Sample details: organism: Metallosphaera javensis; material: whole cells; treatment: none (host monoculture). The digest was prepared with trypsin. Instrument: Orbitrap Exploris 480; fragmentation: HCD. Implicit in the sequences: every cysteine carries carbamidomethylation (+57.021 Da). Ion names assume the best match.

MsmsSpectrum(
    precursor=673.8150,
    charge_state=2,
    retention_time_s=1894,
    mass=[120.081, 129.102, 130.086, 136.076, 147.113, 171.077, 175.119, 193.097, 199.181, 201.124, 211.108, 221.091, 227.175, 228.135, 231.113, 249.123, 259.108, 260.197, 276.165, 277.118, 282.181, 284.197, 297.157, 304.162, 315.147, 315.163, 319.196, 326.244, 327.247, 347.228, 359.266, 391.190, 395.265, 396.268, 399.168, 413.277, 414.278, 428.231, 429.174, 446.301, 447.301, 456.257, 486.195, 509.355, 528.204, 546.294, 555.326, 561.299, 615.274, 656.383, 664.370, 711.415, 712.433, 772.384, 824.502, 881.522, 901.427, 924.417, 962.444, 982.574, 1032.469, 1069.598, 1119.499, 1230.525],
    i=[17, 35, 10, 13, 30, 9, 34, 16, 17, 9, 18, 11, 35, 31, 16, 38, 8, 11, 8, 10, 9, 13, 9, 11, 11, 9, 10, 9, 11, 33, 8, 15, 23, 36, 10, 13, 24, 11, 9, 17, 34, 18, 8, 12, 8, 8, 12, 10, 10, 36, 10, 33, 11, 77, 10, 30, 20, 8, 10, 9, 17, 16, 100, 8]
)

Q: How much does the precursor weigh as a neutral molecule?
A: Multiplying (m/z − 1.00728) by 2 gives a neutral mass of 1345.615 Da.

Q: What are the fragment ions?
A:
175.119 y1
304.162 y2
546.294 y4
772.384 y6
901.427 y7
1032.469 y8
1119.499 y9
228.135 b2
1230.525 y10-NH3
615.274 y10-H2O^2
211.108 b2-NH3
297.157 b3-H2O

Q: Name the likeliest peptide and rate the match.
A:
- VQSMEPEIQ[Deamidated]ER (0.95)

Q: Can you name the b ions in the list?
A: b2.

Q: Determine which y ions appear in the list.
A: y1, y2, y4, y6, y7, y8 and y9.